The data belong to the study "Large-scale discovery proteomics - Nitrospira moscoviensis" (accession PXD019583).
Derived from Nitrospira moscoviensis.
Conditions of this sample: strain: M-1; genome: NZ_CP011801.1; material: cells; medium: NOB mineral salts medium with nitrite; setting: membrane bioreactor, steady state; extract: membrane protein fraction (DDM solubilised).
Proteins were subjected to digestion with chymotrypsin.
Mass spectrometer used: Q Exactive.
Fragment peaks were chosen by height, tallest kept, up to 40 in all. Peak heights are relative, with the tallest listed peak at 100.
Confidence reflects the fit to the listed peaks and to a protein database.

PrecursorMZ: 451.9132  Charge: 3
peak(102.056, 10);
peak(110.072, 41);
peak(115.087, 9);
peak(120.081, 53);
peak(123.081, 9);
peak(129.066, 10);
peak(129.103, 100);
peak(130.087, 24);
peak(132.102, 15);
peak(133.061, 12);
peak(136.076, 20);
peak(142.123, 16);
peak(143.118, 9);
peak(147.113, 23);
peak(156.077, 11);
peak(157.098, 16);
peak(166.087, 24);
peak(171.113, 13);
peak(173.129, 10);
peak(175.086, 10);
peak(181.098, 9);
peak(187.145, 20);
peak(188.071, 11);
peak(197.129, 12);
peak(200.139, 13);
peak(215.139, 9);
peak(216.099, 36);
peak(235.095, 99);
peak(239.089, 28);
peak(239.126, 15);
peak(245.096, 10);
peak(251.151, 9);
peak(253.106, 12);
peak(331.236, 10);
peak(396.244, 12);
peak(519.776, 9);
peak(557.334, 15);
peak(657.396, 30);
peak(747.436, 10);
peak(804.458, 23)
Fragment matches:
imm(H)	110.072
y1-H2O	129.103
y1-NH3	130.087
y1	147.113
a2	187.145
b2-H2O	197.129
b2	215.139
y9++	519.776
y6	657.396
First choice: ITTPM[+15.9949]HPNISVK
Reliability: 90%
PTMs: oxidation on M5
Chemical formula: C59H100N16O18S
Cleavages seen: 4 of 11
Neutral mass: 1352.718 Da
Termini: one end was not made by the enzyme